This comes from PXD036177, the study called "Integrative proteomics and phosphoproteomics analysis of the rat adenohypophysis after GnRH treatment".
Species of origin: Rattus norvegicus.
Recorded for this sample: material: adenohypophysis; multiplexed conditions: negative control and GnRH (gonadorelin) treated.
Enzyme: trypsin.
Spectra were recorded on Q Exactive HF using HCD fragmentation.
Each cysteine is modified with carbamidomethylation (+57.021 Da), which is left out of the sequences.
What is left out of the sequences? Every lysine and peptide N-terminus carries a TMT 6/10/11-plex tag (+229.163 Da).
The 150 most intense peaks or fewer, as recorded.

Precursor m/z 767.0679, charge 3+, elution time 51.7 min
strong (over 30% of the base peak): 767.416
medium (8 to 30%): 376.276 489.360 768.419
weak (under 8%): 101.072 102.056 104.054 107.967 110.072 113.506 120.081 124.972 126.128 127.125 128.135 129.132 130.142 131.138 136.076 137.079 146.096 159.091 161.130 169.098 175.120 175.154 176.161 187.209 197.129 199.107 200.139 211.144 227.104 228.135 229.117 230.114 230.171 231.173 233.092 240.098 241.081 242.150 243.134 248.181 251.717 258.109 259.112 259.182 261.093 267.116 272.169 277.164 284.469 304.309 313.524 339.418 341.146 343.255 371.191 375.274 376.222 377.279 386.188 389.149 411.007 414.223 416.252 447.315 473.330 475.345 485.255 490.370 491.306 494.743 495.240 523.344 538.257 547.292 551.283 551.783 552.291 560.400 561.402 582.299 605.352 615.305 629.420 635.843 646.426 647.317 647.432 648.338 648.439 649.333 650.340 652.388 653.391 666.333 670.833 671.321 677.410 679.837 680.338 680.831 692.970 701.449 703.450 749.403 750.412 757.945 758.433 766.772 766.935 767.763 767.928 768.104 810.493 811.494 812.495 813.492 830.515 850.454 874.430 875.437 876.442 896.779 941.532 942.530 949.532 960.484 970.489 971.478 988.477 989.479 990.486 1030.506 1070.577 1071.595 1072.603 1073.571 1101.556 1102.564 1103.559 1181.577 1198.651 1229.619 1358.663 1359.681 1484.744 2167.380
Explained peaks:
376.276,y1 +K
489.360,y2 +I
560.400,y3 +A
647.432,y4 +S
810.493,y5 +Y
941.532,y6 +M
1070.577,y7 +E
416.252,b1 +W
547.292,b2 +M
648.338,b3 +T
874.430,b5 +PE
988.477,b6 +N
1101.556,b7 +I
1229.619,b8 +Q
1358.663,b9 +E
629.420,y4-H2O
960.484,a6
1073.571,a7
199.107,int(TP)
200.139,int(NI-CO)
227.104,int(PE)
228.135,int(NI)
230.114,int(QE-CO)
240.098,int(QE-H2O)
242.150,int(IQ)
258.109,int(QE)
261.093,int(EM)
341.146,int(PEN)
371.191,int(IQE)
389.149,int(QEM)
101.072,immonium Q
102.056,immonium E
104.054,immonium M
136.076,immonium Y
159.091,immonium W
230.171,whole tag
126.128,tag reporter
127.125,tag reporter
128.135,tag reporter
129.132,tag reporter
130.142,tag reporter
131.138,tag reporter
137.079,immonium Y isotope
231.173,whole tag isotope
259.112,int(QE) isotope
377.279,y1 isotope
561.402,y3 isotope
648.439,y4 isotope
811.494,y5 isotope
812.495,y5 2nd isotope
875.437,b5 isotope
876.442,b5 2nd isotope
942.530,y6 isotope
989.479,b6 isotope
990.486,b6 2nd isotope
1102.564,b7 isotope
1103.559,b7 2nd isotope
Likeliest peptide: WMTPENIQEMYSAIK
Certainty: 0.99
Lower-ranked matches: none
Modifications: only the fixed ones
Chemical formula: C98[13C]8H165N21[15N]2O29S2
Monoisotopic mass: 2298.1794 Da
Precursor error: +1.1 ppm
Matched intensity: 41%
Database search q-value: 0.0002
Species: Rattus norvegicus
Neutral mass: 2298.182 Da
Order not fixed by the main ion series: P4-E5